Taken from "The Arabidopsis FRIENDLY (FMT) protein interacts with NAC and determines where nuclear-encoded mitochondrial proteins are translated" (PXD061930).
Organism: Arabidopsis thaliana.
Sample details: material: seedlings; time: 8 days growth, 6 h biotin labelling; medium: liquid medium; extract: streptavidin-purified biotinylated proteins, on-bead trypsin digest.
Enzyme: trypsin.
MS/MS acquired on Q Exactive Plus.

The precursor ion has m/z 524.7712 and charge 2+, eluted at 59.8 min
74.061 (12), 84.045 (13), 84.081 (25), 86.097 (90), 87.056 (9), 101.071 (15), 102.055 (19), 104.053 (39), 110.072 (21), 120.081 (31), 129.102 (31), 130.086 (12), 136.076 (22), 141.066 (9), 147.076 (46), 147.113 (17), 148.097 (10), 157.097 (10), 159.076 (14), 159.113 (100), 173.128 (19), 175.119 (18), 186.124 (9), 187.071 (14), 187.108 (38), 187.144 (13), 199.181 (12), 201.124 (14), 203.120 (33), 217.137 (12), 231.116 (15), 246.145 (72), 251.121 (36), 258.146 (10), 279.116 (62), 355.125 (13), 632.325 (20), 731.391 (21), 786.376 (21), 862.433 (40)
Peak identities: 84.045 (imm(E-H2O)); 84.081 (imm(K-NH3)); 86.097 (imm(L/I)); 87.056 (imm(N)); 102.055 (imm(E)); 104.053 (imm(M)); 129.102 (y1-H2O); 130.086 (y1-NH3); 147.113 (y1); 159.113 (a2); 187.108 (b2); 258.146 (y2-H2O); 632.325 (y5); 731.391 (y6); 862.433 (y7)
Call: SVMVENIEK
Certainty: 0.99
PTMs: none | Theoretical neutral mass: 1047.5270 Da | Precursor mass error: +0.8 ppm | Bonds covered: 4 of 8 | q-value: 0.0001 | Precursor neutral mass: 1047.528 Da | Residues the ladder does not order: S1-V2, E5-E8